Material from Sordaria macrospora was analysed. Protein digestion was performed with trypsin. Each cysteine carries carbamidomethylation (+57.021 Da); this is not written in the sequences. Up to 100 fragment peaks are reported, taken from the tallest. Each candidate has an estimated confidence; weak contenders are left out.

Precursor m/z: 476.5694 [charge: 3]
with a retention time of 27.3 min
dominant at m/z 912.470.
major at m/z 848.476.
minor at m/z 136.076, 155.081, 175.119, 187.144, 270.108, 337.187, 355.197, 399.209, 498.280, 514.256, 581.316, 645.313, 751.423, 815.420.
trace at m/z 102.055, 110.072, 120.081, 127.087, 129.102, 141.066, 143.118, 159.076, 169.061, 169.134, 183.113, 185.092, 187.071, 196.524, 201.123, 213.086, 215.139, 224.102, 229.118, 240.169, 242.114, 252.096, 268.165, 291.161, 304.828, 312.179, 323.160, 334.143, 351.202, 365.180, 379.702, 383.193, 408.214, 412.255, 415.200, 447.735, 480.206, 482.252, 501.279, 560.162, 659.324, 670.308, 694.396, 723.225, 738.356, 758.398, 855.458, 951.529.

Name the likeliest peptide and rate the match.
EGTLDPGIM(ox)VSHR (prob. 99%)

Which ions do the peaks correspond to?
[(175.119, "y1"), (312.179, "y2"), (399.209, "y3"), (498.280, "y4"), (645.313, "y5"), (323.160, "y5^2"), (758.398, "y6"), (379.702, "y6^2"), (815.420, "y7"), (408.214, "y7^2"), (912.470, "y8"), (514.256, "y9^2"), (187.071, "b2"), (670.308, "b7"), (581.316, "y5-64"), (291.161, "y5-64^2"), (694.396, "y6-64"), (751.423, "y7-64"), (848.476, "y8-64"), (447.735, "y8-18^2"), (482.252, "y9-64^2"), (169.061, "b2-18"), (270.108, "b3-18"), (383.193, "b4-18"), (102.055, "a1"), (159.076, "a2"), (127.087, "internal PG-28"), (155.081, "internal PG"), (185.092, "internal DP-28"), (187.144, "internal TL-28"), (201.123, "internal LD-28"), (213.086, "internal DP"), (215.139, "internal TL"), (229.118, "internal LD"), (268.165, "internal PGI"), (334.143, "internal M(ox)VS"), (415.200, "internal PGIM(ox)"), (110.072, "imm. H")]